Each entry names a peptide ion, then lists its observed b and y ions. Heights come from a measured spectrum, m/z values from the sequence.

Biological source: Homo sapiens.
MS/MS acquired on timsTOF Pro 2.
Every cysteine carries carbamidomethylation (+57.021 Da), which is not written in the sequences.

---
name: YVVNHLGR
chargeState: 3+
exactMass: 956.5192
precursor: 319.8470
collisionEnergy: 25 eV
mz_array: [232.140, 345.224, 348.201, 482.283, 596.326, 695.395]
intensity_array: [68, 100, 82, 55, 54, 58]
annotation: ["y2", "y3", "y6²⁺", "y4", "y5", "y6"]

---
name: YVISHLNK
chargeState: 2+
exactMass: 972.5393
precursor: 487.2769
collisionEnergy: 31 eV
mz_array: [261.156, 263.139, 374.240, 511.299, 598.331, 600.314, 711.415, 713.398, 810.483, 827.441]
intensity_array: [60, 5, 18, 56, 45, 18, 100, 31, 32, 20]
annotation: ["y2", "b2", "y3", "y4", "y5", "b5", "y6", "b6", "y7", "b7"]

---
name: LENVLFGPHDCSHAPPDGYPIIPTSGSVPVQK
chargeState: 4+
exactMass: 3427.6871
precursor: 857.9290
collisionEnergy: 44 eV
mz_array: [243.134, 275.171, 357.177, 374.240, 456.245, 471.293, 500.277, 556.819, 569.329, 570.361, 657.393, 661.888, 714.414, 716.398, 771.930, 773.419, 789.362, 801.446, 837.888, 870.472, 902.494, 943.928, 972.439, 999.547, 1053.971, 1102.497, 1112.631, 1122.558, 1159.039, 1211.589, 1215.581, 1358.147, 1577.717]
intensity_array: [49, 25, 45, 12, 30, 69, 100, 46, 40, 37, 43, 40, 83, 25, 76, 51, 55, 44, 38, 25, 44, 17, 83, 82, 86, 48, 30, 25, 51, 5, 36, 5, 42]
annotation: ["b2", "y2", "b3", "y3", "b4", "y4", "y10²⁺", "y11²⁺", "b5", "y5", "y6", "y13²⁺", "y7", "b6", "y15²⁺", "b7", "b14²⁺", "y8", "b15²⁺", "b8", "y9", "b17²⁺", "b18²⁺", "y10", "b19²⁺", "b20²⁺", "y11", "b10", "b21²⁺", "y23²⁺", "b22²⁺", "b25²⁺", "b14"]

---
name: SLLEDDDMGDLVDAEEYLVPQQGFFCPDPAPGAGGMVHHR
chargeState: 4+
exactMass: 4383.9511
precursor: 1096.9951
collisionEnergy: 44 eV
mz_array: [201.123, 314.207, 443.250, 449.237, 509.754, 593.799, 673.304, 699.838, 736.367, 788.331, 853.388, 919.371, 926.922, 955.433, 976.393, 1018.500, 1019.462, 1091.420, 1132.018, 1181.552, 1186.590, 1204.504, 1238.094, 1303.572, 1319.626, 1398.670, 1418.599, 1448.668, 1484.187, 1558.700]
intensity_array: [49, 80, 33, 55, 62, 43, 26, 38, 30, 43, 21, 30, 37, 57, 32, 31, 56, 28, 100, 46, 25, 33, 32, 28, 33, 4, 21, 29, 44, 26]
annotation: ["b2", "b3", "b4", "y3", "y10²⁺", "y12²⁺", "b6", "y14²⁺", "y6", "b7", "y16²⁺", "b8", "y17²⁺", "y18²⁺", "b9", "y10", "y19²⁺", "b10", "y21²⁺", "y22²⁺", "y12", "b11", "y23²⁺", "b12", "y24²⁺", "y14", "b13", "y26²⁺", "y27²⁺", "y15"]

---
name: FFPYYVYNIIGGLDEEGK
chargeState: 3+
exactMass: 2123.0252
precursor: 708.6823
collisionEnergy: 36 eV
mz_array: [333.177, 459.232, 462.219, 555.260, 577.246, 690.330, 718.324, 747.352, 804.373, 817.392, 915.451, 917.457, 980.455, 1030.542, 1094.498, 1144.584, 1207.582, 1307.648, 1406.716]
intensity_array: [18, 23, 17, 16, 31, 19, 28, 23, 100, 48, 24, 34, 10, 16, 23, 14, 18, 18, 13]
annotation: ["y3", "y9²⁺", "y4", "b4", "y5", "y6", "b5", "y7", "y8", "b6", "y16²⁺", "y9", "b7", "y10", "b8", "y11", "b9", "y12", "y13"]

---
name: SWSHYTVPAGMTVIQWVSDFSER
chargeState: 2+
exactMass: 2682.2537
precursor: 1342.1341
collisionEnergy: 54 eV
mz_array: [538.262, 740.321, 762.321, 839.389, 861.389, 958.442, 1153.527, 1217.541]
intensity_array: [71, 100, 72, 47, 67, 67, 53, 80]
annotation: ["y4", "y6", "b6", "y7", "b7", "b8", "y9", "b11"]